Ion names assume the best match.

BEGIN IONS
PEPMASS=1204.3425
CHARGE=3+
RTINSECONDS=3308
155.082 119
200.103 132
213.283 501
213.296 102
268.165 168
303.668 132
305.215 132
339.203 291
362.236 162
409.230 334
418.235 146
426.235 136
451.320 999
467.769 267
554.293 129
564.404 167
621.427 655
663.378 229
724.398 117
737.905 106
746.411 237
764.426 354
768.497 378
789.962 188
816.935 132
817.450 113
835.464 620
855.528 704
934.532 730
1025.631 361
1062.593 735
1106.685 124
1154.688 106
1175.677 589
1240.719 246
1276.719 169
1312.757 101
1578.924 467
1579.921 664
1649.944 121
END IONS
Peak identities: 451.320 -> y1+ +K(+304.21), 564.404 -> y2+ +I, 621.427 -> y3+ +G, 768.497 -> y4+ +F, 855.528 -> y5+ +S, 1025.631 -> y7+ +GI, 1240.719 -> y9+ +SQ, 1578.924 -> y13+, 789.962 -> y13++, 1649.944 -> y14+ +A, 362.236 -> b1+ +(+304.21)-G, 663.378 -> b4+ +GPF, 764.426 -> b5+ +T, 835.464 -> b6+ +A, 934.532 -> b7+ +V, 1062.593 -> b8+ +Q, 1175.677 -> b9+ +I, 1276.719 -> b10+ +T, 746.411 -> b5-H2O+, 817.450 -> b6-H2O+, 155.082 -> internal GP, 200.103 -> internal AQ, 268.165 -> internal PGL, 339.203 -> internal APGL, 426.235 -> internal PGLAS, 554.293 -> internal PGLASQ, 305.215 -> intact tag, 1579.921 -> y13+ 13C
Plausible peptides:
#1 (+304.21)-GGPFTAVQITNTTGLAQAPGLASQGISFGIK(+304.21) (firm, 99%)
Mods: a TMTpro tag on the N-terminus and a TMTpro tag on K31
Monoisotopic mass: 3610.0016 Da
Share of listed intensity explained: 82%
Cleavages seen: 17 of 30
Protein: G patch domain-containing protein 8 (GPATCH8, Q9UKJ3)
Residues: 258-288
Measured neutral mass: 3610.006 Da

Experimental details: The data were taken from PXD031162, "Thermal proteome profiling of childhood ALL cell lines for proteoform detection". Source species: Homo sapiens. Sample details: material: cells; health: childhood B cell precursor acute lymphoblastic leukemia; extract: soluble protein after heat treatment; fraction: 56. The enzyme used for digestion was trypsin. Mass spectrometer: Q Exactive HF. Fragmentation method: HCD.